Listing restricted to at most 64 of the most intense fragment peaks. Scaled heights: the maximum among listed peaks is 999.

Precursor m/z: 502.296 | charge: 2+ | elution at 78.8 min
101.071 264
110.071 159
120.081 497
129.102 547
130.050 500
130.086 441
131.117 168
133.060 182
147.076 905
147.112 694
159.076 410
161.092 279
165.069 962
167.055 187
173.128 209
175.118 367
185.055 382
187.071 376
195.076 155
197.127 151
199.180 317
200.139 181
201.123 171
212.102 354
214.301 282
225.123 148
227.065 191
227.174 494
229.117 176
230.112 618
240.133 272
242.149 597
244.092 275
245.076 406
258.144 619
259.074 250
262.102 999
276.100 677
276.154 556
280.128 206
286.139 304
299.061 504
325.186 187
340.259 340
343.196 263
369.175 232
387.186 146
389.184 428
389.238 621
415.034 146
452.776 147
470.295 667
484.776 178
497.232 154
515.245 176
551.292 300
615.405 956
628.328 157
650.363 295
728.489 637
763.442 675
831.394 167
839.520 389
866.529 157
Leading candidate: M[Oxidation]QLILLEK [weak, 50%]; or M[Oxidation]QIILLEK [weak, 50%]
I/L variants: identical fragment masses.
Precursor neutral mass: 1002.577 Da
Fragment assignments for the leading candidate:
Imm-Q 101.071
y1-H2O 129.102
y1-NH3 130.086
y1 147.112
b2-CH4SO 212.102
y2-H2O 258.144
b2-NH3 259.074
b2 276.100
y2 276.154
b3-CH4SO 325.186
int. LIL 340.259
b3 389.184
y3 389.238
prec-CH4SO^2 470.295
y5 615.405
y6 728.489
y7-NH3 839.520

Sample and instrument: Proteolysis was carried out with trypsin. Source instrument: Q Exactive HF.